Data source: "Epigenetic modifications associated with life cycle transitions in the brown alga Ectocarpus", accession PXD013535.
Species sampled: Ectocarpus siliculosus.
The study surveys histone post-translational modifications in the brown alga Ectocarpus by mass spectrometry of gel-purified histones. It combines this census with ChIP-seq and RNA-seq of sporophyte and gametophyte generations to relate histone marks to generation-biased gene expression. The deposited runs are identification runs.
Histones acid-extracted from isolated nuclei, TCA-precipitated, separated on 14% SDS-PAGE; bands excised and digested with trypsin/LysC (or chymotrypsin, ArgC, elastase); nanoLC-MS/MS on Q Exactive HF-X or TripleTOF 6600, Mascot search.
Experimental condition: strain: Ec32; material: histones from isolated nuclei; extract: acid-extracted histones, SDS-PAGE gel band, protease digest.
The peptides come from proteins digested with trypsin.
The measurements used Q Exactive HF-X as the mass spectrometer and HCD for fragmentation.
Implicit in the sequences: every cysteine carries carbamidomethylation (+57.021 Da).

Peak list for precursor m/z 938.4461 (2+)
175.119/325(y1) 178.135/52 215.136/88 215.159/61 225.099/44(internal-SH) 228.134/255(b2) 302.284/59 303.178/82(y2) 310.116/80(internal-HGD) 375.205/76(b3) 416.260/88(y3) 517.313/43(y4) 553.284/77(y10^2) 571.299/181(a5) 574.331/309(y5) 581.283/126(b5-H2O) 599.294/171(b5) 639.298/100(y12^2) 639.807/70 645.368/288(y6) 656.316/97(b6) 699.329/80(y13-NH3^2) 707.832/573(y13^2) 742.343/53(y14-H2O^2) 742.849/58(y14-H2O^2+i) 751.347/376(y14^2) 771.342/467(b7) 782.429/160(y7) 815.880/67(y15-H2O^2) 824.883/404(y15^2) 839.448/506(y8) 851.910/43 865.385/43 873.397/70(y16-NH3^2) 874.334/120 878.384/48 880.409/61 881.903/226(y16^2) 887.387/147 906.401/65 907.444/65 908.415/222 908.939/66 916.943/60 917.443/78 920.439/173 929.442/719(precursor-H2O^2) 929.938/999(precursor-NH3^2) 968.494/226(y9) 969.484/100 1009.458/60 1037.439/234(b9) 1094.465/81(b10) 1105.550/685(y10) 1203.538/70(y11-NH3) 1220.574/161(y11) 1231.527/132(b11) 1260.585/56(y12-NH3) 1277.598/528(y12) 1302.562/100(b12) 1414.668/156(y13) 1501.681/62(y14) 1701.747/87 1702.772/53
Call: LNFSHGDHEGHAGTLQR [99%]
Modifications: none; Chemical formula: C79H118N28O26; Precursor mass error: +0.2 ppm; Intensity explained: 84%; Bonds covered: 16 of 16; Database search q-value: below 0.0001; Observed mass: 1874.878 Da; Order taken from the database: none